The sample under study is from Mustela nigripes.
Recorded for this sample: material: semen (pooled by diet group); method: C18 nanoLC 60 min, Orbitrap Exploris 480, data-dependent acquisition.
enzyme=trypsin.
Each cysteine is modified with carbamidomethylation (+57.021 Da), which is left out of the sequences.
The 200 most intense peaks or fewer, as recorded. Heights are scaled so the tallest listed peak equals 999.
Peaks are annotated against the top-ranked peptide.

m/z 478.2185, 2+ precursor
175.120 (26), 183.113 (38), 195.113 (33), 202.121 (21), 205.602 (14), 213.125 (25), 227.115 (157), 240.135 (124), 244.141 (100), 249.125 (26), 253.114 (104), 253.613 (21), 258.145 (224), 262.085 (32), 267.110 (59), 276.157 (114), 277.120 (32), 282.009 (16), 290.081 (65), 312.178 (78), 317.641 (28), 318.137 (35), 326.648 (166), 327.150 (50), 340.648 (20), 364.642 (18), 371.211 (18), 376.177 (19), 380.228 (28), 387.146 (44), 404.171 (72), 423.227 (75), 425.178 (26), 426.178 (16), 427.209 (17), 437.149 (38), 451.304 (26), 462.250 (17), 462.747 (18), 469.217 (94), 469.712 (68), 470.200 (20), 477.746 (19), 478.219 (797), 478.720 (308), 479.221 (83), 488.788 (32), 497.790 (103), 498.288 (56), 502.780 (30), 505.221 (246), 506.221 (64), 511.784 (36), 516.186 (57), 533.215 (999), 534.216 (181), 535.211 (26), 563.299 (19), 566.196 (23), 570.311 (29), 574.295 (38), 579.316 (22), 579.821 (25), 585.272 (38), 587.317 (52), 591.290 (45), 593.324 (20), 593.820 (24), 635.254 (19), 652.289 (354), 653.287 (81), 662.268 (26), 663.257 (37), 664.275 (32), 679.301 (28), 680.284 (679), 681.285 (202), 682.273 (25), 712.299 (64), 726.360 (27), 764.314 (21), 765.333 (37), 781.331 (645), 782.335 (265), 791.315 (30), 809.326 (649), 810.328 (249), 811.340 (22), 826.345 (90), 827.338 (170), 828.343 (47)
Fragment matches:
276.157 y2
423.227 y3
712.299 y5
244.141 b2
404.171 b3
533.215 b4
267.110 b4++
680.284 b5
340.648 b5++
809.326 b6
258.145 y2-H2O
227.115 b2-NH3
387.146 b3-NH3
516.186 b4-NH3
662.268 b5-H2O
663.257 b5-NH3
791.315 b6-H2O
376.177 a3
505.221 a4
652.289 a5
781.331 a6
469.217 p-H2O++
478.219 p++
249.125 internal-EF-CO
262.085 internal-CE-CO
277.120 internal-EF
290.081 internal-CE
437.149 internal-CEF
566.196 internal-CEFE
478.720 p++ iso1
479.221 p++ iso2
506.221 a4 iso1
534.216 b4 iso1
653.287 a5 iso1
681.285 b5 iso1
782.335 a6 iso1
810.328 b6 iso1
Candidates:
  SRCEFEK (99%)
Modified residues: only the fixed ones; Calculated monoisotopic mass: 954.4229 Da; Share of listed intensity explained: 77%; Backbone bonds with an ion: 5 of 6; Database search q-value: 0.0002; Observed mass: 954.422 Da